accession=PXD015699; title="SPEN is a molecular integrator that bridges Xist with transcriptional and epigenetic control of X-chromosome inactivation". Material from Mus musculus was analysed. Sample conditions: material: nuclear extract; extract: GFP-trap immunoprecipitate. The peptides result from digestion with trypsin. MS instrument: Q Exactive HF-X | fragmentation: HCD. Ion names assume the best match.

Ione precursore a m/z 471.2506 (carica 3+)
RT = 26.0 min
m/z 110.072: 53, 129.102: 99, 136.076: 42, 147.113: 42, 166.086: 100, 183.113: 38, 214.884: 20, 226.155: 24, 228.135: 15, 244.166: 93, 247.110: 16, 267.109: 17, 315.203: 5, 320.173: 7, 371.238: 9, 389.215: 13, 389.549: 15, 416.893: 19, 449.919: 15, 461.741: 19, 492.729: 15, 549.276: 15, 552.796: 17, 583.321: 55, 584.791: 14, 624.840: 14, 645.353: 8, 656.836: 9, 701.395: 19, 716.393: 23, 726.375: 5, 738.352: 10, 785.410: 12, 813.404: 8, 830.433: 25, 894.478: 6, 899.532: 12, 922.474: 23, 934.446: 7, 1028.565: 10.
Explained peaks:
- 147.113: y_1 +K
- 244.166: y_2 +P
- 315.203: y_3 +A
- 899.532: y_8
- 1028.565: y_9 +E
- 583.321: y_10^2 +H
- 389.215: y_10^3
- 656.836: y_11^2 +M[+15.9949]
- 247.110: b_2 +VM[+15.9949]
- 492.729: b_8^2
- 549.276: b_9^2 +L
- 584.791: b_10^2 +A
- 129.102: y_1-H2O
- 226.155: y_2-H2O
- 624.840: y_11-CH4SO^2
- 183.113: b_2-CH4SO
- 320.173: b_3-CH4SO
- 449.919: parent-CH4SO^3
- 110.072: imm(H)
- 389.549: y_10^3 13C
Top candidate: VM[+15.9949]HETVRDLAPK (almost certain, 99%)
Modifications: oxidation on M2; Monoisotopic mass: 1410.7289 Da; Precursor mass error: +0.7 ppm; Explained intensity: 58%; Cleavages seen: 8 of 11; Protein: Hexokinase-2 (Hk2, O08528)